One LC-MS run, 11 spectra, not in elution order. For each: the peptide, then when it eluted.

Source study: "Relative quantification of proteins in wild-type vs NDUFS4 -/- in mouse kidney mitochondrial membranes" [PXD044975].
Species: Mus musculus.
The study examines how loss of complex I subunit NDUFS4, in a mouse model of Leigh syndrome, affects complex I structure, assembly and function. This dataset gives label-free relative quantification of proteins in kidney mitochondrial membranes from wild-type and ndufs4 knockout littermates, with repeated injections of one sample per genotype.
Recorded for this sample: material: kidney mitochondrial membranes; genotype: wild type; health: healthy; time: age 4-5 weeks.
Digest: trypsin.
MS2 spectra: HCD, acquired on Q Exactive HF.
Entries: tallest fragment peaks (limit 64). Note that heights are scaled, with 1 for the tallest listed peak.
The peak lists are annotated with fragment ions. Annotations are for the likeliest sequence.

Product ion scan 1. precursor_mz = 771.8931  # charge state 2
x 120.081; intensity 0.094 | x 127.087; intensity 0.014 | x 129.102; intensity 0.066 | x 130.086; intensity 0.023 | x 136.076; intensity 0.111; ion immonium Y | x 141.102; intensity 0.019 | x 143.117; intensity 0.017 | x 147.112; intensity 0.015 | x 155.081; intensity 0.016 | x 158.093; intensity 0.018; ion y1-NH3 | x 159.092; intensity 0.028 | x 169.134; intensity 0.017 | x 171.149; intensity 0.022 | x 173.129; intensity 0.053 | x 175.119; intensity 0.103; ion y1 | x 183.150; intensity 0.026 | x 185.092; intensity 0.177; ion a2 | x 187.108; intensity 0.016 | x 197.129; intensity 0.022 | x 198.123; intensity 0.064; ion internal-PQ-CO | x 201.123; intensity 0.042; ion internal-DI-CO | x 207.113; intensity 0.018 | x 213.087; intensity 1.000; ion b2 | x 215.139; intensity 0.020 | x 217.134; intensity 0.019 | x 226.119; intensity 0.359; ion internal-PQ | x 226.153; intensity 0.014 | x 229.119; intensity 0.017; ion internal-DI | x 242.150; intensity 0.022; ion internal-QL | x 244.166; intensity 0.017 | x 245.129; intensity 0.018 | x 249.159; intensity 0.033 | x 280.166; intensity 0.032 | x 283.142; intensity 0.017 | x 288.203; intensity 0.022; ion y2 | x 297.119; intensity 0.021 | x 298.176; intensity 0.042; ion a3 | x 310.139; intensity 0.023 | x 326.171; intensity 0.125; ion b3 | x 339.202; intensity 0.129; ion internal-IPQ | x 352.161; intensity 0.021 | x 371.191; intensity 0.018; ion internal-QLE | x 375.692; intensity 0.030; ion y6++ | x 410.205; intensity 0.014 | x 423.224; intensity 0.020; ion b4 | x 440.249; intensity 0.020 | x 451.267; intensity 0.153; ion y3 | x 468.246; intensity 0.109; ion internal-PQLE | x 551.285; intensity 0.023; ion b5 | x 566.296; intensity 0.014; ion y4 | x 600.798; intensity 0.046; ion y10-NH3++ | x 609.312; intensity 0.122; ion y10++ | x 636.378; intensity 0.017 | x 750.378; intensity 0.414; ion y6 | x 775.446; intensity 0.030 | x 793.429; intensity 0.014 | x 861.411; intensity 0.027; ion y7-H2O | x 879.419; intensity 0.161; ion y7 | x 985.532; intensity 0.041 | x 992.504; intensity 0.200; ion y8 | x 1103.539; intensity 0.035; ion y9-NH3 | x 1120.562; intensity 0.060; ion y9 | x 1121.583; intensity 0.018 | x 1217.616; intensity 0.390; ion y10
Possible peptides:
* PDIPQLEPSDYLR [99%]
Eluted at 48.3 min

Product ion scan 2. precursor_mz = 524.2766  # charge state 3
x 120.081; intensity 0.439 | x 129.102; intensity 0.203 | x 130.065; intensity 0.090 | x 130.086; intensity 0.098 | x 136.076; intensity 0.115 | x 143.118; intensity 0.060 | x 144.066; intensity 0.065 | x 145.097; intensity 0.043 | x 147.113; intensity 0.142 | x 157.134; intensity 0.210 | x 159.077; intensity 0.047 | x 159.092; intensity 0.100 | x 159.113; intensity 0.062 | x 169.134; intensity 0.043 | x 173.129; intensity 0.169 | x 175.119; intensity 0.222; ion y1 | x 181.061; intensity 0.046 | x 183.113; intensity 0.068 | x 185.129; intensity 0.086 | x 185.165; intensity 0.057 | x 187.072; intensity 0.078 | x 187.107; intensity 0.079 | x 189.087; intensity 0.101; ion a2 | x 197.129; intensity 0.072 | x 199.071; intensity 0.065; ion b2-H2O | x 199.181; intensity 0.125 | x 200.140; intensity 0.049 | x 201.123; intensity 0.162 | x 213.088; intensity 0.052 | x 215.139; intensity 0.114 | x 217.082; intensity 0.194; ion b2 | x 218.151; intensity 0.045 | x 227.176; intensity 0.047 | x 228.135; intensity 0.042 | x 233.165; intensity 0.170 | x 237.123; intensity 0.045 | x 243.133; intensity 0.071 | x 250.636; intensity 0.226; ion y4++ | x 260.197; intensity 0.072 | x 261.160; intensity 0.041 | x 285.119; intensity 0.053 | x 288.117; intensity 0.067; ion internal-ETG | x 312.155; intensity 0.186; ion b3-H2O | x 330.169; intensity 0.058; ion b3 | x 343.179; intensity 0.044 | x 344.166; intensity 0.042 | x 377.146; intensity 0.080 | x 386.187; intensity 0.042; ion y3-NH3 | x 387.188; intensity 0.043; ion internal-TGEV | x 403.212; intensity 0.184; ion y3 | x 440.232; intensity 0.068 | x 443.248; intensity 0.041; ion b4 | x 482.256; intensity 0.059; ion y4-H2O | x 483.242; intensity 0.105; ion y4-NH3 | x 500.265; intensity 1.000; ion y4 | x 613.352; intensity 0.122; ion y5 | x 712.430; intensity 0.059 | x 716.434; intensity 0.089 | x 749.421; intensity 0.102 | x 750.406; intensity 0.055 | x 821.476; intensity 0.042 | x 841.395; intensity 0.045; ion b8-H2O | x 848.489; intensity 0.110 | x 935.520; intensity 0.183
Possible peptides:
* DTILETGEVIPPMR [99%]
Eluted at 47.0 min

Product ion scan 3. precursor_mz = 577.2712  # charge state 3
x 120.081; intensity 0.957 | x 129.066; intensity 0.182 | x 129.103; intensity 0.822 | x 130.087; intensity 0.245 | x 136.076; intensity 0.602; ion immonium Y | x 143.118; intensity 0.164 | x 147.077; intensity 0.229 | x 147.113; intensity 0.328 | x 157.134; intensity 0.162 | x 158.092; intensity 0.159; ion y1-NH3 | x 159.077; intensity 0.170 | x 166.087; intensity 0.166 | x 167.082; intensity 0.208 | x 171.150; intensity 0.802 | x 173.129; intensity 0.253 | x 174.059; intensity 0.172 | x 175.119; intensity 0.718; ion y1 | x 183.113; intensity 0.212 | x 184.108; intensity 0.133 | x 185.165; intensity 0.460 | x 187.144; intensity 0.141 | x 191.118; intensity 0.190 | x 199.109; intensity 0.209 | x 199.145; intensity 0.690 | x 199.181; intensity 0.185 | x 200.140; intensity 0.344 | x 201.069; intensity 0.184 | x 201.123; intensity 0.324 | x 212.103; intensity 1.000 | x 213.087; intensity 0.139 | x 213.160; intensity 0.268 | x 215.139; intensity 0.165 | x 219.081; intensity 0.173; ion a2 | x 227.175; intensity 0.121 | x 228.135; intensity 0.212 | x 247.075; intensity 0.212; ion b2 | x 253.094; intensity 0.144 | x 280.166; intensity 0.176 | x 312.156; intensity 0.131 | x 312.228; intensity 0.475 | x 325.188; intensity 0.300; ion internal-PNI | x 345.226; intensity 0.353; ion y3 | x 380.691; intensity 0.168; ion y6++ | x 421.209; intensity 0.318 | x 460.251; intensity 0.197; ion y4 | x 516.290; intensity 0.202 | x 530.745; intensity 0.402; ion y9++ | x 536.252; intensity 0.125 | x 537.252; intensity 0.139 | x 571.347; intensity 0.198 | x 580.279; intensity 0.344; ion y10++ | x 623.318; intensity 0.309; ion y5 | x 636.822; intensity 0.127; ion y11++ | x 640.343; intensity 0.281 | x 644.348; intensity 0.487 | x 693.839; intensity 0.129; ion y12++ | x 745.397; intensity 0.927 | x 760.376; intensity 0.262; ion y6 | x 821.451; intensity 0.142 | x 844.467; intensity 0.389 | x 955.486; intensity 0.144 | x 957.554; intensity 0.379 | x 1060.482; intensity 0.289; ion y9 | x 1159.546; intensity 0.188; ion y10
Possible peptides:
* MDPNIVGNEHYDVAR [99%]
Eluted at 32.0 min

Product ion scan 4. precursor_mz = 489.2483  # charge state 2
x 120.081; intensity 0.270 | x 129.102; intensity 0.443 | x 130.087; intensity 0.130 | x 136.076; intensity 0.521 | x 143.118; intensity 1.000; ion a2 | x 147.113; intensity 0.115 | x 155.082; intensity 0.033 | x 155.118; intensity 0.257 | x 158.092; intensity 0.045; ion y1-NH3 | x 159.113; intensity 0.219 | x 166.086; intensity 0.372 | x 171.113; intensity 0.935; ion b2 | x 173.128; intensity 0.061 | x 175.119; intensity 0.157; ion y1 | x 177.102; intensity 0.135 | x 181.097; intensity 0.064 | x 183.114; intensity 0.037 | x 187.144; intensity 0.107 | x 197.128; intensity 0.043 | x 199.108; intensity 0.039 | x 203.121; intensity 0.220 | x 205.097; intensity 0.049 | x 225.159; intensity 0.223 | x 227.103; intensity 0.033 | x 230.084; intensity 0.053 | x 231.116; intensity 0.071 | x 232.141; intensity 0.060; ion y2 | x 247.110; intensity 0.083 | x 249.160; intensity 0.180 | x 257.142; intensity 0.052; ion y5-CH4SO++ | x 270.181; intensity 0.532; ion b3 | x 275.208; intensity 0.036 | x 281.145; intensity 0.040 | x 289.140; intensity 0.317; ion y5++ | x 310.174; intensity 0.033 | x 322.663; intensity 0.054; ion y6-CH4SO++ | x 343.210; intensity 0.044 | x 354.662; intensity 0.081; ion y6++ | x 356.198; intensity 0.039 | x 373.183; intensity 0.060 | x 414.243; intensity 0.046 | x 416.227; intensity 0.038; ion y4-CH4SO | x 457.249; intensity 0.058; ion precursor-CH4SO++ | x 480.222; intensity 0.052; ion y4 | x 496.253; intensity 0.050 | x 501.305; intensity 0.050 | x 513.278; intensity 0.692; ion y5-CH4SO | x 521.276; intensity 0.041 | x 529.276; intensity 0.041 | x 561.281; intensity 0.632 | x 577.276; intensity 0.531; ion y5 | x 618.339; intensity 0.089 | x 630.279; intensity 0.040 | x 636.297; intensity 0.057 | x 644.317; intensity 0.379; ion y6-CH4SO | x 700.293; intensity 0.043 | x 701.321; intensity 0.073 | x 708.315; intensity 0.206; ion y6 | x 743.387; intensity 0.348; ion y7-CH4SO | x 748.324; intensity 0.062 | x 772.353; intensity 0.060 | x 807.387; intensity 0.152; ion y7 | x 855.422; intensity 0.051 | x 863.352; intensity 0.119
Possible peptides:
* AVVMPTM(+15.99)GR [95%]
Eluted at 19.1 min

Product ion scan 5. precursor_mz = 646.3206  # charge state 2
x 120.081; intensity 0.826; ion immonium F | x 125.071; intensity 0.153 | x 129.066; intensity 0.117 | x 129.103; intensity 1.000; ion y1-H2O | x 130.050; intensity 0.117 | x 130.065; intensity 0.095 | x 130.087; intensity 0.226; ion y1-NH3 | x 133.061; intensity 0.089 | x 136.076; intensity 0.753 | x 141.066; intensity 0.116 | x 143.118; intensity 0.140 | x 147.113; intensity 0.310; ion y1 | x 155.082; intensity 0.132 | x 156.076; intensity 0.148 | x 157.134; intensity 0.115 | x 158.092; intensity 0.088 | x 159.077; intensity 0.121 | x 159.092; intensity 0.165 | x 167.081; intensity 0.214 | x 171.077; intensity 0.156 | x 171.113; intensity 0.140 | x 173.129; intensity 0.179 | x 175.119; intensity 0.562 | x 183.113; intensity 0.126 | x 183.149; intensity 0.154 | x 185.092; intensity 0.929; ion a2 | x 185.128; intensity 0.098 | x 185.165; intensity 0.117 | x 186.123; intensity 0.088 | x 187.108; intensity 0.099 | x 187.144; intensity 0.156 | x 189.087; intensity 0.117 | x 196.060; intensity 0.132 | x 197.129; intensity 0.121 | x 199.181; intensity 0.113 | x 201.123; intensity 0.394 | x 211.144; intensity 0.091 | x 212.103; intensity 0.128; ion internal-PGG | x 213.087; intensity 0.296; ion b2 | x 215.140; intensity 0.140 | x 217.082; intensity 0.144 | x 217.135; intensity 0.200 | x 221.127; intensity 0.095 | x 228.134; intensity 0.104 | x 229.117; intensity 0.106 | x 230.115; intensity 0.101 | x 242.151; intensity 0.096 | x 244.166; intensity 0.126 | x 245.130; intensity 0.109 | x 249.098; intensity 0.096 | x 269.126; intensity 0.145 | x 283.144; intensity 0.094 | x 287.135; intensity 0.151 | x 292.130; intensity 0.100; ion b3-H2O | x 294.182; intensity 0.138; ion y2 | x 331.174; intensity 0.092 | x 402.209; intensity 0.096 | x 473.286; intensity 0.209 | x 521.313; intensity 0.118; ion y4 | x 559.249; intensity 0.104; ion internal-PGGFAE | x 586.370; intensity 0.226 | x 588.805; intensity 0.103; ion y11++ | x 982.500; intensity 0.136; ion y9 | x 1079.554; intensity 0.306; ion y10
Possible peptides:
* DPPGGFAEVQFK [99%]
Eluted at 40.6 min

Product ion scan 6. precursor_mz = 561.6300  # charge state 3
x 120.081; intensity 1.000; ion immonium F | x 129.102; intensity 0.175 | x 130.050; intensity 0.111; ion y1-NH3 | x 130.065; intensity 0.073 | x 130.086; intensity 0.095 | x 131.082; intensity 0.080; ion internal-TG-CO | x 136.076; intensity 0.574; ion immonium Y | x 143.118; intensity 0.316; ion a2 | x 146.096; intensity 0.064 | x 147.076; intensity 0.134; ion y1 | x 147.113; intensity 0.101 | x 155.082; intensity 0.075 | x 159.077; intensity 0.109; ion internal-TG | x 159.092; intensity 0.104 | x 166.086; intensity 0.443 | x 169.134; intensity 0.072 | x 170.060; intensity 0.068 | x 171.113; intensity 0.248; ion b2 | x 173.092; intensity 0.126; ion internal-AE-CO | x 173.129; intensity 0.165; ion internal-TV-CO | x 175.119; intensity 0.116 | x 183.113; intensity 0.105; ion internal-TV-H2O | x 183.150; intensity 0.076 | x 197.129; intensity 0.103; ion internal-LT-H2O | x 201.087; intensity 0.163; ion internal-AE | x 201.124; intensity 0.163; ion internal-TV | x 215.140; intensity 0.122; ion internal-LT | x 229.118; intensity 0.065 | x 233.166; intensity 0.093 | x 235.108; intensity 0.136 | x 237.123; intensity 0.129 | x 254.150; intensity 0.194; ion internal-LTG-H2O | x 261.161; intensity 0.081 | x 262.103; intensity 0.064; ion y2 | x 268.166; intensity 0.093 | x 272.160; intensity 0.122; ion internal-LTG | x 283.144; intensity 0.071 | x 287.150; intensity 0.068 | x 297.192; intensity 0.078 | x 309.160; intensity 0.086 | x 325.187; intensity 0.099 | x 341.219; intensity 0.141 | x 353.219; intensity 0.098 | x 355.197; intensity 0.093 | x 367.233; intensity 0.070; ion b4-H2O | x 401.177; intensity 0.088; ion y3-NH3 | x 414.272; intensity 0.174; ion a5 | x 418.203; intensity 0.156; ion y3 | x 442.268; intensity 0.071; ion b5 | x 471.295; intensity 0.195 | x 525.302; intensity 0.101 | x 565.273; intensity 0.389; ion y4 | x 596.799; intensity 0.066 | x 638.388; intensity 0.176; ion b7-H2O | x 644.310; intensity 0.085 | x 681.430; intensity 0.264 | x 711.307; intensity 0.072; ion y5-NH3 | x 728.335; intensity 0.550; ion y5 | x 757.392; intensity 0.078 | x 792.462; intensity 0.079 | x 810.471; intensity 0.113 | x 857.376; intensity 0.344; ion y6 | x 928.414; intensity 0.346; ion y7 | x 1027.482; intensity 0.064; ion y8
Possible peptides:
* VALTGLTVAEYFRDQ [95%]
Eluted at 55.5 min

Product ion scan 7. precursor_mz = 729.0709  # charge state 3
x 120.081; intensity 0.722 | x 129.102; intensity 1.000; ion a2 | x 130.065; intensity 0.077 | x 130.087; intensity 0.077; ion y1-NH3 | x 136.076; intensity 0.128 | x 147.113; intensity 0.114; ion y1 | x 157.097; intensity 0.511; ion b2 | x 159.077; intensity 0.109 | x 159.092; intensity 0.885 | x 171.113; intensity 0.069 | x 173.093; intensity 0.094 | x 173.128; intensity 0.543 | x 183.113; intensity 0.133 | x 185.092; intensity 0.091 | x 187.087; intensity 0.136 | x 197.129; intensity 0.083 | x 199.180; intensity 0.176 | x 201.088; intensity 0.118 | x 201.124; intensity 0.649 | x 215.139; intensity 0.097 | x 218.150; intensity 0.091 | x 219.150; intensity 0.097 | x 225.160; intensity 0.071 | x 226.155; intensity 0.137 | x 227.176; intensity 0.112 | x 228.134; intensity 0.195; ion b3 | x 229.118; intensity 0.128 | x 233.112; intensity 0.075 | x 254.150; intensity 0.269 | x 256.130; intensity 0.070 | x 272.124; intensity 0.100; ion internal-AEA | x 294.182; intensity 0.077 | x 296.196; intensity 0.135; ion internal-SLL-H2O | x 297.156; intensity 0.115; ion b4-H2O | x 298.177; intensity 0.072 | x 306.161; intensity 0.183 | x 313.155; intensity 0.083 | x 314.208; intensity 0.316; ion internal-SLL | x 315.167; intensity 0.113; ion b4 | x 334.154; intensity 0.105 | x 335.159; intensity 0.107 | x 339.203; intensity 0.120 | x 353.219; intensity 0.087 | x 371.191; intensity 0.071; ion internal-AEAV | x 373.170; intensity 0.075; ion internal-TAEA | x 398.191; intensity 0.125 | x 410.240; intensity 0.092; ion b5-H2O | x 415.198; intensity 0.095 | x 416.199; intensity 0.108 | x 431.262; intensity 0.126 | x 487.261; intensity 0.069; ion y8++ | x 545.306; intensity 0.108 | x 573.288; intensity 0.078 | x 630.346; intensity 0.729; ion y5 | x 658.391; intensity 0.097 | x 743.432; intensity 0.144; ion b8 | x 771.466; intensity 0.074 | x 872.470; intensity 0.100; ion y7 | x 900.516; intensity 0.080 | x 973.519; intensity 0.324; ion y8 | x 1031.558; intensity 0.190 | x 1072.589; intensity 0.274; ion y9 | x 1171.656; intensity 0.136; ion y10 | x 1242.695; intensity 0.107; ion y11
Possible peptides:
* GVASLLTTAEAVVTEIPKEEK [99%]
Eluted at 64.2 min

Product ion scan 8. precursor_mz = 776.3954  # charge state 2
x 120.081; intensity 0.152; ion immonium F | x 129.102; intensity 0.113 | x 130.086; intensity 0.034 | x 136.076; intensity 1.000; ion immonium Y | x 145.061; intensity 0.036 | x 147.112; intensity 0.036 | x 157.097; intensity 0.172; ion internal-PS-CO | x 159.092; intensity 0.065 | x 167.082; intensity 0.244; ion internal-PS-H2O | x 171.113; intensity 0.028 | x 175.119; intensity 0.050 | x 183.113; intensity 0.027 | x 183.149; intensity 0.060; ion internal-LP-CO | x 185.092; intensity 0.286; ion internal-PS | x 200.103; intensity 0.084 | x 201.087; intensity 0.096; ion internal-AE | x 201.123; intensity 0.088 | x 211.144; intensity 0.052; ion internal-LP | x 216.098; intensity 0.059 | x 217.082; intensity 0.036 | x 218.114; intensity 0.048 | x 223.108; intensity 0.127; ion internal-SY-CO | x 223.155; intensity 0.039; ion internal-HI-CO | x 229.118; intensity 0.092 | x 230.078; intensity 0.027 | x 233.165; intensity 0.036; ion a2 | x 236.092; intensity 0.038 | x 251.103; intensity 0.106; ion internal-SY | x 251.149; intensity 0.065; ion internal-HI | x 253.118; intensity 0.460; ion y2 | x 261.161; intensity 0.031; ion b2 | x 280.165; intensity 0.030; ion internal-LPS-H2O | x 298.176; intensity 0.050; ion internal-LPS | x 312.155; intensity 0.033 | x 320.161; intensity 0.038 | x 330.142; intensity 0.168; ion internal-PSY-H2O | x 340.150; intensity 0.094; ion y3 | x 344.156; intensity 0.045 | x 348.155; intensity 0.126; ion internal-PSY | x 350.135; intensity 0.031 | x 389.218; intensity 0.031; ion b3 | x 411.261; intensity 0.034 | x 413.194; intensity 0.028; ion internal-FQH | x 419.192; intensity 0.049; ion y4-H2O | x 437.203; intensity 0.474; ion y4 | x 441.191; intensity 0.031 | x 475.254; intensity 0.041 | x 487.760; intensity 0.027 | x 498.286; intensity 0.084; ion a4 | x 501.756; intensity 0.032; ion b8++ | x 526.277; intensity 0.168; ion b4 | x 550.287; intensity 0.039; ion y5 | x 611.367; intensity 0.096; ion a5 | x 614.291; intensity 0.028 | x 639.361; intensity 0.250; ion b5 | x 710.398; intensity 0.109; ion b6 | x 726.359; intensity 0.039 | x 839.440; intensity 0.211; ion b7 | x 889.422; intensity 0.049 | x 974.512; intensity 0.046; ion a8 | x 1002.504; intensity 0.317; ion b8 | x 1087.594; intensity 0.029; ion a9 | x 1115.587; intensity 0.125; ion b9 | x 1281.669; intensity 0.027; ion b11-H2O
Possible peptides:
* LFQHIAEYLPSYA [99%]
Eluted at 52.7 min

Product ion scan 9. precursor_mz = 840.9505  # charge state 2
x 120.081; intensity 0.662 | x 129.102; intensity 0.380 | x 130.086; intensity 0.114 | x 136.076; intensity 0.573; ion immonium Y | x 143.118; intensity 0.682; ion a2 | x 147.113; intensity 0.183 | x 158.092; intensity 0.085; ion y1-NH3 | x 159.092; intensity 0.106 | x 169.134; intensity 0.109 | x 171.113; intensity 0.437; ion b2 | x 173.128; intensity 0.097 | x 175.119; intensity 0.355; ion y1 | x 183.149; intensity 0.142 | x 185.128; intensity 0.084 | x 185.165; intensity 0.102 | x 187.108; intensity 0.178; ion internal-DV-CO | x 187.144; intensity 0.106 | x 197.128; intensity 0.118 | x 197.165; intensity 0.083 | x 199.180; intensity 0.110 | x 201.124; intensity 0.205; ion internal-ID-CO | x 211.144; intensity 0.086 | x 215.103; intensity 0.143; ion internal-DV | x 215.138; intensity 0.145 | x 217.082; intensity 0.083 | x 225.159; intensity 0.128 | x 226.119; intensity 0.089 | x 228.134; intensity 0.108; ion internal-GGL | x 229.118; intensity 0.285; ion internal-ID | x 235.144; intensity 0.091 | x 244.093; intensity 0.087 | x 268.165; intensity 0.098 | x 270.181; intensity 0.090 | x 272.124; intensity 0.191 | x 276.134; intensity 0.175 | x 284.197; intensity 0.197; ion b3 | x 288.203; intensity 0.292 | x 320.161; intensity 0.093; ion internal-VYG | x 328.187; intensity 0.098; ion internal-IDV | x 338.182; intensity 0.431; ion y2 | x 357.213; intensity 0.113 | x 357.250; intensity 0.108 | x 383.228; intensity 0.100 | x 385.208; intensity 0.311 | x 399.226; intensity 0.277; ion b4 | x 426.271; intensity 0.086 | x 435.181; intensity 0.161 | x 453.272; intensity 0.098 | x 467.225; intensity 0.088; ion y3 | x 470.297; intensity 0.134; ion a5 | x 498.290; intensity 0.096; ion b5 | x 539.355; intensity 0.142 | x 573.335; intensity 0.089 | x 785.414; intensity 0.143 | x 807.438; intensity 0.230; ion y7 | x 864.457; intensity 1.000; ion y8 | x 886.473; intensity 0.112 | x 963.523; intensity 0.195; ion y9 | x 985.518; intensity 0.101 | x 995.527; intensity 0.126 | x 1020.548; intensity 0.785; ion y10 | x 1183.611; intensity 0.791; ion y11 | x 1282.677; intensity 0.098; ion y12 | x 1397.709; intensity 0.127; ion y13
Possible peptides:
* GIIDVYGVGGGLLEYR [99%]
Eluted at 58.0 min

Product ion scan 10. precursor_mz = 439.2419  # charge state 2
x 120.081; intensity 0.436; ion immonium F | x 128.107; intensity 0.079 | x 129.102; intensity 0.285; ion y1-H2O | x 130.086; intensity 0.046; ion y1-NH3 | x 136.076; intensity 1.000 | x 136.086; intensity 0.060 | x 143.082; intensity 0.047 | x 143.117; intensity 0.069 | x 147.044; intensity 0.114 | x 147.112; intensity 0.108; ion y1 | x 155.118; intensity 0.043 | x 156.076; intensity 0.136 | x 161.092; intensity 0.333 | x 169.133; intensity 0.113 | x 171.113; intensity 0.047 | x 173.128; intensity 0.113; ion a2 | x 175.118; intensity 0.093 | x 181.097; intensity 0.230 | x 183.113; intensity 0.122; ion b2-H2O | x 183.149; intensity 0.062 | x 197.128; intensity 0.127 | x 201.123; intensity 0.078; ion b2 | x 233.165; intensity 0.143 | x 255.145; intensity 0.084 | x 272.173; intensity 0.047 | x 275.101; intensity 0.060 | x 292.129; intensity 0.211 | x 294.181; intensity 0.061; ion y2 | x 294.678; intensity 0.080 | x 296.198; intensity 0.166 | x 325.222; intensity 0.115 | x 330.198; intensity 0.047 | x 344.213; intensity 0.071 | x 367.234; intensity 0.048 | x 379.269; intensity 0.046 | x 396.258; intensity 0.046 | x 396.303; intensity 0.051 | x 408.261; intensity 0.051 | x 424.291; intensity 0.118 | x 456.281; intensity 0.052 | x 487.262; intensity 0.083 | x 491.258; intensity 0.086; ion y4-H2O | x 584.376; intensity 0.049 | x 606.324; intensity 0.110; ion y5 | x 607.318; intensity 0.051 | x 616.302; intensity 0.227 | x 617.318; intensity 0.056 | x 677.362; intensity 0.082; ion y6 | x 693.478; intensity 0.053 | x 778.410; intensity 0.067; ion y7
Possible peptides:
* VTAPNTFK [99%]
Eluted at 17.1 min

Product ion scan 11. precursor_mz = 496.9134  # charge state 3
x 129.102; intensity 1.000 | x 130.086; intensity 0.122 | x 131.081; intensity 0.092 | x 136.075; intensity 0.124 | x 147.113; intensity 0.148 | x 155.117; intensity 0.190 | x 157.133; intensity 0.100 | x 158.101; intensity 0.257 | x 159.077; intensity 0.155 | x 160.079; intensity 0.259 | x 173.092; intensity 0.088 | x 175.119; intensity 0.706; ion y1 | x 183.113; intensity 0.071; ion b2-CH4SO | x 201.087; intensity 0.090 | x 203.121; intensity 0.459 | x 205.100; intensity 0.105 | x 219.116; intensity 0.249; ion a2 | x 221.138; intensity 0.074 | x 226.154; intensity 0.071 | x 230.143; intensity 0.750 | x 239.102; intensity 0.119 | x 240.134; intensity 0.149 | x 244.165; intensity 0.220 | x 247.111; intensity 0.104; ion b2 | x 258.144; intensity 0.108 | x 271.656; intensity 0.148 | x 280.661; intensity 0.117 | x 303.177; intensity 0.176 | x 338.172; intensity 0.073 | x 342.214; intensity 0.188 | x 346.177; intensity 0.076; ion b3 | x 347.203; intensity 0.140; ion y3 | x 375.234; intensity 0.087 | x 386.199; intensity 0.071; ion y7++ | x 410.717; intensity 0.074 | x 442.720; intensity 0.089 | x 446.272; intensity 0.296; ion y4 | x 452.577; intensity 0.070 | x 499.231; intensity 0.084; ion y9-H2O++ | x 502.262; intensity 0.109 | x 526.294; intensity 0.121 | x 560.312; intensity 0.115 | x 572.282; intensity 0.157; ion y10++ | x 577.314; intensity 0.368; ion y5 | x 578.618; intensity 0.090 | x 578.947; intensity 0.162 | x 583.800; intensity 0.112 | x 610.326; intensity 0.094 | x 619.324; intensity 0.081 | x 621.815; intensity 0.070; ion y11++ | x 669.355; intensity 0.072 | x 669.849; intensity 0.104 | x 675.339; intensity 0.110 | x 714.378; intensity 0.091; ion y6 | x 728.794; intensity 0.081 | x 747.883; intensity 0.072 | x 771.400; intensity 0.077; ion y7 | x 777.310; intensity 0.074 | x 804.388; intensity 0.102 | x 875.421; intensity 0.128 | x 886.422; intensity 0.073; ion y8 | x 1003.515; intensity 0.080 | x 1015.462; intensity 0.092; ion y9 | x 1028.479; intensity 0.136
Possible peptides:
* M(+15.99)VVKEDGHMVTAR [99%]
Eluted at 13.1 min